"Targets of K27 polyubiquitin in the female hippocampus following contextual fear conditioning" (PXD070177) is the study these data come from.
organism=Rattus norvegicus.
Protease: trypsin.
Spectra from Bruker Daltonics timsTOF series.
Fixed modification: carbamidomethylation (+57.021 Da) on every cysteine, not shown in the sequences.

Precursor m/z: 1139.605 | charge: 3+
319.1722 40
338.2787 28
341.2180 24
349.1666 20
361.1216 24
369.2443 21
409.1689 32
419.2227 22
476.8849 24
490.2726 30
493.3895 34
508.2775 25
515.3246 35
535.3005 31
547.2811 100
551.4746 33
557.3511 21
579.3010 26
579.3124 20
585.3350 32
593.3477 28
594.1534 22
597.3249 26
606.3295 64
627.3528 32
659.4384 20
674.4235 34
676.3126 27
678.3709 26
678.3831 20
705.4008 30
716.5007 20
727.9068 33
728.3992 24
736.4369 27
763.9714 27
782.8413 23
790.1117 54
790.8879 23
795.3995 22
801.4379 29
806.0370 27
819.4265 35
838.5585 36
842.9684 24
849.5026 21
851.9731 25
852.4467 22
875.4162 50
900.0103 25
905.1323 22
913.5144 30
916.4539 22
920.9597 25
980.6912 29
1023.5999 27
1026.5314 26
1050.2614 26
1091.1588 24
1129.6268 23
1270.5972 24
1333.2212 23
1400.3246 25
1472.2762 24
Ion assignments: y3 (319.1722), y5 (547.2811), y11 (1270.5972), b3 (341.2180), b5 (535.3005), b6 (606.3295), b8 (916.4539), b10++ (579.3124), b12++ (678.3831), b13++ (727.9068), b14++ (801.4379), b15++ (851.9731), b9-H2O (1026.5314), b15-H2O++ (842.9684), b16-NH3++ (900.0103)
Ranked matches:
  NILGHAFYQLVVVFTLLFAGEKFFDIDSGR (confidence 90%)
Modified residues: none; Theoretical neutral mass: 3415.7969 Da; Share of listed intensity explained: 28%; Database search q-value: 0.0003; Species: Rattus norvegicus; Neutral mass: 3415.793 Da